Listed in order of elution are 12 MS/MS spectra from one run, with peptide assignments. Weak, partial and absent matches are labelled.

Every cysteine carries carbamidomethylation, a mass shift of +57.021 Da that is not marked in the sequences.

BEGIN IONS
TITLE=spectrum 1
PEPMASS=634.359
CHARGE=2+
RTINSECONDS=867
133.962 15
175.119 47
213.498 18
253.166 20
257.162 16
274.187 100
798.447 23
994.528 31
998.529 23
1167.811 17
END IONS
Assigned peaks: y1 at 175.12, y2 at 274.19, y8 at 798.45, y10 at 998.53, b10 at 994.53, y2-NH3 at 257.16, b2-NH3 at 253.17
Top candidate: LRAEGAVPAEVR
Est. probability: 90%
PTMs: none; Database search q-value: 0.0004; Precursor neutral mass: 1266.703 Da; Order taken from the database: L1-R2, A3-E4, G5-E10

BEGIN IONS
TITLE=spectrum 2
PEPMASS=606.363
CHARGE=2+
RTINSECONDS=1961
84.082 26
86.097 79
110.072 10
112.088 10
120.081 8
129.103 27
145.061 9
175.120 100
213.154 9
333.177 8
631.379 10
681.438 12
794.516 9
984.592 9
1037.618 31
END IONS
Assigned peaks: y1 at 175.12, y8 at 984.59, b6 at 681.44, b7 at 794.52, b9 at 1037.62, imm L/I at 86.10, imm R-NH3 at 112.09
Top candidate: RALQLVLQDR
Est. probability: 90%
PTMs: none; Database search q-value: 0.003; Precursor neutral mass: 1210.711 Da; Order taken from the database: R1-A2, L3-V6, Q8-D9

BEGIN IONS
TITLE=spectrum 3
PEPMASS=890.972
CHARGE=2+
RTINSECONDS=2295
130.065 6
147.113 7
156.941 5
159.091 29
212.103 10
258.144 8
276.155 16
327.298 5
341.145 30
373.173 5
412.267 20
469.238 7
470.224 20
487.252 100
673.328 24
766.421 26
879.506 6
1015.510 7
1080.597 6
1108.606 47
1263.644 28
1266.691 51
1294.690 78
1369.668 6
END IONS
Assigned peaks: y1 at 147.11, y2 at 276.16, y4 at 487.25, y5 at 673.33, y8 at 1015.51, y12 at 1369.67, b4 at 412.27, b8 at 766.42, b9 at 879.51, b11 at 1108.61, b12 at 1294.69, y2-H2O at 258.14, y3-NH3 at 373.17, y4-H2O at 469.24, y4-NH3 at 470.22, a12 at 1266.69, internal PN at 212.10, internal PNE at 341.15, imm W at 159.09
Top candidate: VVGRPAADITQWPNEK
Est. probability: 90%
PTMs: none; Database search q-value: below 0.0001; From protein: Trigger factor (tig, A0AAD3X5Z6); Precursor neutral mass: 1779.929 Da; Order taken from the database: V1-R4, P5-D8, T10-Q11, P13-N14

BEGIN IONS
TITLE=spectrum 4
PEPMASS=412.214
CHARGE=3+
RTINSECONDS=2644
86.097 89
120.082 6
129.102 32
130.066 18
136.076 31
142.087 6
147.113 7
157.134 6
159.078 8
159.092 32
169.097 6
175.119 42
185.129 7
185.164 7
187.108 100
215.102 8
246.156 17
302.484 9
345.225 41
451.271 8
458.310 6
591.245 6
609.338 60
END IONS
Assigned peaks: y1 at 175.12, y2 at 246.16, y3 at 345.23, y4 at 458.31, b5 at 591.25, imm L/I at 86.10, imm W at 159.09
Top candidate: KEMSDWLVAR
Est. probability: 99%
PTMs: none; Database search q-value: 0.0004; From protein: Argininosuccinate synthase (argG, A0ACD4B6H0); Precursor neutral mass: 1233.620 Da; Order taken from the database: K1-D5

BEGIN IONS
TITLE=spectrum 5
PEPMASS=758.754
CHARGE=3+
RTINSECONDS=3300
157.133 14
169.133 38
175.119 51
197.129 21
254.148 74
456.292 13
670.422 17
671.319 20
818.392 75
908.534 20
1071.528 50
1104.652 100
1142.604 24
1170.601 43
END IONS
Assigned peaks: y1 at 175.12, y4 at 456.29, y6 at 670.42, y8 at 908.53, y10 at 1104.65, b8 at 671.32, b9 at 818.39, b12 at 1071.53, b13 at 1170.60, a13 at 1142.60, internal PV-CO at 169.13, internal PV at 197.13, internal PVG at 254.15
Top candidate: RSNAGGGAFPVGVPVTHTIPALR
Est. probability: 90%
PTMs: none; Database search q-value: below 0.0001; Precursor neutral mass: 2273.240 Da; Order taken from the database: R1-A8, P10-G12, P14-V15, T16-H17, T18-I19, P20-L22

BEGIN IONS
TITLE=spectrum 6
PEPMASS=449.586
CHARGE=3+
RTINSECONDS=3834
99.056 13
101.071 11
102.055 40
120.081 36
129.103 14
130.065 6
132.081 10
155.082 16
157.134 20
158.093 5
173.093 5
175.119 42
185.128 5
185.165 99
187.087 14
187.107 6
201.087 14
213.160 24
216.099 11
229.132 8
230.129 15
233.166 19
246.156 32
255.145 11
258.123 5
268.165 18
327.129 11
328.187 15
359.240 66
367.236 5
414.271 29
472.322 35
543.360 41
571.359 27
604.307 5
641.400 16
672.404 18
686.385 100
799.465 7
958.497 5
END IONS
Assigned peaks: y1 at 175.12, y2 at 246.16, y3 at 359.24, y4 at 472.32, y5 at 543.36, y6 at 672.40, b6 at 604.31, y1-NH3 at 158.09, y2-NH3 at 229.13, a2 at 233.17, internal SGA at 216.10, imm Q at 101.07, imm E at 102.06, imm F at 120.08
Top candidate: LFQSGAAEAILAR
Est. probability: 99%
PTMs: none; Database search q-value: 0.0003; Precursor neutral mass: 1345.736 Da; Order taken from the database: L1-A6

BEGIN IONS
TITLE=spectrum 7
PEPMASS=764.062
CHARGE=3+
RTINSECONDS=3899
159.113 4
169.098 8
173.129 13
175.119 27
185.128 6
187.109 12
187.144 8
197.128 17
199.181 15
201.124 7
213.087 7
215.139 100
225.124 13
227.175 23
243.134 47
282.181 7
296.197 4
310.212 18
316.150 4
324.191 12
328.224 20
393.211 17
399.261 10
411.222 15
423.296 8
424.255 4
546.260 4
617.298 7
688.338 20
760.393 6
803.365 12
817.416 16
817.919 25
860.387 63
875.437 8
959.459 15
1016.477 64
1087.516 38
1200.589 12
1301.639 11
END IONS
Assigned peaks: y1 at 175.12, y7 at 760.39, y15++ at 817.42, b2 at 243.13, b2-H2O at 225.12, b3-H2O at 324.19, b4-H2O at 411.22, a2 at 215.14, internal SID at 316.15, y15++ iso1 at 817.92
Top candidate: EIVSIDPDVASFTRPSATTQR
Est. probability: 60%
Precursor neutral mass: 2289.164 Da
Likely interfering peptide: LLTLAGVGDAAANADR/2 at m/z 764.41, with b2 at 227.18, b3 at 328.22, y5 at 546.26, y6 at 617.30, y7 at 688.34, y8 at 803.37, y9 at 860.39, y10 at 959.46, y11 at 1016.48, y12 at 1087.52, y14 at 1301.64

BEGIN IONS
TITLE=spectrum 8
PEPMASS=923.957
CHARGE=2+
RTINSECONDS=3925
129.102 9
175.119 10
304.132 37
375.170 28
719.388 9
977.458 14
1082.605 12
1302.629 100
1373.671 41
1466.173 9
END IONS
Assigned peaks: y1 at 175.12, y7 at 719.39, y9 at 977.46, y12 at 1302.63, y13 at 1373.67, b3 at 304.13, b4 at 375.17, a2 at 129.10
Top candidate: GVM(+15.99)AVAPLDEEPASAFAR
Est. probability: 90%
PTMs: oxidation on M3; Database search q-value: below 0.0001; Precursor neutral mass: 1845.899 Da; Order taken from the database: G1-M3, P7-D9, P12-A17

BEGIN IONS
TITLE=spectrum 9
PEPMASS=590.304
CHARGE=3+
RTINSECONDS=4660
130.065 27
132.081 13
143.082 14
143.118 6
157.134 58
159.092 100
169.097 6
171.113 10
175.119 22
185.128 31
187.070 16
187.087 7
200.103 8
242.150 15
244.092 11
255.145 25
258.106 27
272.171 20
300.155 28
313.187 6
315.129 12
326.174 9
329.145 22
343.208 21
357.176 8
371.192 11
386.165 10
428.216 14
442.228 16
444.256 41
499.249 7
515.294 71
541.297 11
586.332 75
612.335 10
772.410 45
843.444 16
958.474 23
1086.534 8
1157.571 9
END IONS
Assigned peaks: y1 at 175.12, y2 at 272.17, y3 at 343.21, y4 at 444.26, y5 at 515.29, y6 at 586.33, y7 at 772.41, y8 at 843.44, y9 at 958.47, y10 at 1086.53, y11 at 1157.57, b2 at 185.13, b3 at 300.16, b4 at 371.19, b5 at 442.23, b6 at 541.30, b7 at 612.34, y2-NH3 at 255.15, a2 at 157.13, internal AA at 143.08, internal AV-CO at 143.12, internal AP at 169.10, internal AV at 171.11, internal DA at 187.07, internal AQ at 200.10, internal AAV at 242.15, internal QD at 244.09, internal AAVA at 313.19, internal AQD at 315.13, internal DAAV at 357.18, internal AAQD at 386.17, imm W at 159.09
Top candidate: ALDAAVAAQDAWAATAPR
Est. probability: 99%
PTMs: none; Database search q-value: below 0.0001; Precursor neutral mass: 1767.890 Da; Order taken from the database: A1-L2

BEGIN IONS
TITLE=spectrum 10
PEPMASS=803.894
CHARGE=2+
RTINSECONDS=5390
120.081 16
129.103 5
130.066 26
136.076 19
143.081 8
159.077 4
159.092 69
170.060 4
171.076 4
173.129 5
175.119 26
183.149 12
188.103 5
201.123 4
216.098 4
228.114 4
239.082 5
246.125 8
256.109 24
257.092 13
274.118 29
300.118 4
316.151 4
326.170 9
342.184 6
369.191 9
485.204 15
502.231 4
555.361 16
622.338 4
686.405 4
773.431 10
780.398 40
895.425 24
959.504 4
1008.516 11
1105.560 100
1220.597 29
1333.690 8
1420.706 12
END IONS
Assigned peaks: y1 at 175.12, y5 at 622.34, y7 at 780.40, y8 at 895.43, y9 at 1008.52, y10 at 1105.56, y11 at 1220.60, y12 at 1333.69, y13 at 1420.71, b2 at 274.12, b4 at 502.23, b2-H2O at 256.11, b3-H2O at 369.19, a2 at 246.13, internal GT at 159.08, internal SI-CO at 173.13, internal SI at 201.12, internal SID at 316.15, internal IDP at 326.17, imm F at 120.08, imm W at 159.09
Top candidate: WSIDPLDGTSNFVR
Est. probability: 99%
PTMs: none; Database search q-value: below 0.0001; Precursor neutral mass: 1605.773 Da; Order taken from the database: G8-T9, S10-V13

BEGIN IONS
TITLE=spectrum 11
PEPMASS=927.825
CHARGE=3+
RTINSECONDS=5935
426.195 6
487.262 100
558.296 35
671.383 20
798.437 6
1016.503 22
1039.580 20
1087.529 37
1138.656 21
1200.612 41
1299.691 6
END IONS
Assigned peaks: y4 at 487.26, y5 at 558.30, y6 at 671.38, y9 at 1016.50, y10 at 1087.53, y11 at 1200.61, y12 at 1299.69, b7 at 798.44, b10 at 1039.58, b11 at 1138.66
Top candidate: AQELKDIVAAVGADTVIADTELAPSQR
Est. probability: 90%
PTMs: none; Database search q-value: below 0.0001; From protein: GTPase HflX (hflX, A0AAD3X4J4); Precursor neutral mass: 2780.453 Da; Order taken from the database: A1-I7, V8-A10, G12-T15, D19-E21, P24-R27

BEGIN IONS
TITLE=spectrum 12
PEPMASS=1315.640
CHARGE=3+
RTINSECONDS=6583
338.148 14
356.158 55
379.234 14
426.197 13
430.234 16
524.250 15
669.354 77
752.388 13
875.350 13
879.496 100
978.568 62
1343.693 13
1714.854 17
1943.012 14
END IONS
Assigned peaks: y4 at 430.23, y7 at 669.35, y9 at 879.50, y10 at 978.57, y13 at 1343.69, y17 at 1714.85, y19 at 1943.01, b8 at 752.39, b4-H2O at 356.16, b6-H2O at 524.25, internal PAPI at 379.23, internal PAAGE at 426.20
Top candidate: GQTSPAPIYEGEDGVIAWMLDGKDASYDVPLPAAGEPK
Est. probability: 60%
Precursor neutral mass: 3943.898 Da

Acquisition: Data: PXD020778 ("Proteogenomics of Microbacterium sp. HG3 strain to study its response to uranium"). organism=Microbacterium sp. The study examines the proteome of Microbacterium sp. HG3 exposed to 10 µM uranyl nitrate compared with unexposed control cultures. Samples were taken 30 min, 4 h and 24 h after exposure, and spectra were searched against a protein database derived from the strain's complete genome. Experimental condition: strain: HG3. Peptides were generated by digestion with trypsin. Acquisition was done on Q Exactive HF.